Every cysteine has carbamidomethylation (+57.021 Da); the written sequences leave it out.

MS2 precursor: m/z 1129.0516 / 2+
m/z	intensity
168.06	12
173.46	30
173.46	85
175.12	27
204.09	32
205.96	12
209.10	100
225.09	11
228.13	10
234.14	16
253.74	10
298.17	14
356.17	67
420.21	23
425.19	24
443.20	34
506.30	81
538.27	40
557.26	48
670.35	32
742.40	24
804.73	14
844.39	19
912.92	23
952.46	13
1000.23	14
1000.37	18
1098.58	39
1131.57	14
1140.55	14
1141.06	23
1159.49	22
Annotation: 234.14 y2 +SK, 420.21 y4 +AD, 557.26 y5 +H, 670.35 y6 +I, 1098.58 y10, 209.10 b2 +AH, 356.17 b3 +F, 443.20 b4 +S, 844.39 b8, 1159.49 b11 +AED, 425.19 b4-H2O, 538.27 b5-H2O
First choice: AHFSISNSAEDPFIAIHADSK, 0.90
PTMs: none
Elemental formula: C100H149N27O33
Theoretical neutral mass: 2256.0811 Da
Error: +3.3 ppm
Share of listed intensity explained: 49%
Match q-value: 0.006
Neutral mass: 2256.089 Da

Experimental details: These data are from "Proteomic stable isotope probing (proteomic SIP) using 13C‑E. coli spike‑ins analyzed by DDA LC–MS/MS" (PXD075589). Experimental condition: organism: mouse gut microbiome with Escherichia coli spike-in; material: feces peptides spiked with E. coli peptides; treatment: 13C-labeled E. coli peptide spike-in; dose: 50 atom% 13C. Proteins were proteolysed with trypsin. The measurements used Orbitrap Fusion as the mass spectrometer and HCD for fragmentation.